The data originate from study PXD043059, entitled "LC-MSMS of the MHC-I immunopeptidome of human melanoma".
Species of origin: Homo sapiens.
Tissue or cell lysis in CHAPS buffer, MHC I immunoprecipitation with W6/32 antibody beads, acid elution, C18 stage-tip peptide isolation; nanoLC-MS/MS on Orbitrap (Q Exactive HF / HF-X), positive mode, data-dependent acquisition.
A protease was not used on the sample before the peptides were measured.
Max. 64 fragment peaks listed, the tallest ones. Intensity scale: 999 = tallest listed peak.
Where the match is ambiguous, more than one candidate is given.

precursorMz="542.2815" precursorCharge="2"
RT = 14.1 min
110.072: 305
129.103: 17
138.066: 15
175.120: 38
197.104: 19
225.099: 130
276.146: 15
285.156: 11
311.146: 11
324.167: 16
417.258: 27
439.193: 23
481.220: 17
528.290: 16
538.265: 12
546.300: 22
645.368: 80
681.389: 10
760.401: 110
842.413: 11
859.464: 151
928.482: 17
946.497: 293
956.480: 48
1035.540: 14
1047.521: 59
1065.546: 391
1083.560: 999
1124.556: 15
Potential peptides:
  HSVDVEKNR (99%)
PTMs: none
Elemental formula: C44H74N16O16
Intensity explained: 78%
Bonds covered: 7 of 8
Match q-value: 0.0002
Taxon: Homo sapiens
Observed mass: 1082.548 Da
Order taken from the database: K7-N8
Peak assignments: 1083.560 = prec+, 110.072 = imm(H), 946.497 = y8+, 859.464 = y7+, 225.099 = b2+, 760.401 = y6+, 645.368 = y5+, 175.120 = y1+, 417.258 = y3+, 439.193 = b4+, 546.300 = y4+, 197.104 = a2+, 928.482 = y8-H2O+, 528.290 = y4-H2O+, 324.167 = b3+, 538.265 = b5+